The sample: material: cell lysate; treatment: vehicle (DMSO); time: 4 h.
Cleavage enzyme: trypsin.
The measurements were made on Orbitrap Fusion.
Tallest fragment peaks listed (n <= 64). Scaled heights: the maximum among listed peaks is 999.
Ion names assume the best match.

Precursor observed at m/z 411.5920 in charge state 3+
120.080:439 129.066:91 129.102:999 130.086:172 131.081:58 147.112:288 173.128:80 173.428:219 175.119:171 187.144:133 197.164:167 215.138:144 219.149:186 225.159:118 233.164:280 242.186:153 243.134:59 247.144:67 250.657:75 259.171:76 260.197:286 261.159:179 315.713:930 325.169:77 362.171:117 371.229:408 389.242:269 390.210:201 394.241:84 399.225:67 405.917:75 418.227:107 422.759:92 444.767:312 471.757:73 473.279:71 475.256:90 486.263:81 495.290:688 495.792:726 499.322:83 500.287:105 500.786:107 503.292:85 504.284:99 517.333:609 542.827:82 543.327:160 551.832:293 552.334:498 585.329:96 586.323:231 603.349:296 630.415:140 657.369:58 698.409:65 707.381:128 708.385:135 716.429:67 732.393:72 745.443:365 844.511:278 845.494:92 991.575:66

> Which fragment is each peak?
147.112 [y1+], 260.197 [y2+], 389.242 [y3+], 517.333 [y4+], 259.171 [y4++], 630.415 [y5+], 315.713 [y5++], 745.443 [y6+], 844.511 [y7+], 422.759 [y7++], 991.575 [y8+], 242.186 [b2+], 603.349 [b5+], 716.429 [b6+], 129.102 [y1-H2O+], 130.086 [y1-NH3+], 371.229 [y3-H2O+], 499.322 [y4-H2O+], 250.657 [y4-NH3++], 225.159 [b2-NH3+], 586.323 [b5-NH3+], 405.917 [p-NH3+++], 215.138 [internal-EI-CO], 219.149 [internal-FV-CO], 233.164 [internal-LF-CO], 243.134 [internal-EI], 247.144 [internal-FV], 261.159 [internal-LF], 362.171 [internal-FVD], 475.256 [internal-LFVD], 120.080 [Imm-F]

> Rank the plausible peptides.
KLFVDIKEIK (confident)

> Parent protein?
Small ribosomal subunit protein uS3 (rpsC, A0A3E2V8G9, Enterocloster citroniae), residues 97 to 106 (shared; other genes: 1).

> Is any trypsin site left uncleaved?
2, after K1 and K7.

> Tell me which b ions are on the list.
b2, b5 and b6.

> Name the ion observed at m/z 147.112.
The ion y1+ gives the peak at m/z 147.112; it corresponds to the last residue (K), charge 1+.